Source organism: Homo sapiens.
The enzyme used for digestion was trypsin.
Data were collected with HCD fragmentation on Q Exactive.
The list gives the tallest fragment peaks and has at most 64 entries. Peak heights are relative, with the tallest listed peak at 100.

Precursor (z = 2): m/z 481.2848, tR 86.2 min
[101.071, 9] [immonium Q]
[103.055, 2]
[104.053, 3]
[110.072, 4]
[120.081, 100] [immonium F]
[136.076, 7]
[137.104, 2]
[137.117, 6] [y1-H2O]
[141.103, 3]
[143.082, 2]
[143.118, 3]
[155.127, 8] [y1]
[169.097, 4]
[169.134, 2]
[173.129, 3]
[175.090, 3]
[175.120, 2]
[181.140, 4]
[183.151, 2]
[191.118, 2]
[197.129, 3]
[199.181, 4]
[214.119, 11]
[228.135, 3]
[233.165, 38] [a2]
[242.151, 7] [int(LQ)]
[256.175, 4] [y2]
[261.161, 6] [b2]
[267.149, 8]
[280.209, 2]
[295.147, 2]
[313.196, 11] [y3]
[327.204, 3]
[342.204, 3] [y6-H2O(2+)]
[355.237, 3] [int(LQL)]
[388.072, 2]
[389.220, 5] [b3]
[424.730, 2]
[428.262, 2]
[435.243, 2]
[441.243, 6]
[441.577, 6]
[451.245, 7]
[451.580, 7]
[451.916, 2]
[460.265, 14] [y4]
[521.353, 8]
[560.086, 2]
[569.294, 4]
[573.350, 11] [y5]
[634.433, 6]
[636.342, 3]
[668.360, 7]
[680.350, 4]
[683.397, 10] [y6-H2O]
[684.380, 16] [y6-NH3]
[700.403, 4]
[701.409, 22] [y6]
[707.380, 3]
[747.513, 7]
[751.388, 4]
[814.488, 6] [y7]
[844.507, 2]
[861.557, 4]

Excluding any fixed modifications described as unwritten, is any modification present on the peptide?
Yes. Present: a heavy SILAC label on K8.

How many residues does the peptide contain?
The peptide has 8 residues.

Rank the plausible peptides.
FLQLFGTK(+8)
ID confidence: 99%

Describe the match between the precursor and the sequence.
That is an error of +2.7 ppm, since the calculated m/z is 481.2835.

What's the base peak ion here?
The m/z 120.081 peak is immonium F, meaning the immonium ion of phenylalanine.

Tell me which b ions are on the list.
b2 and b3.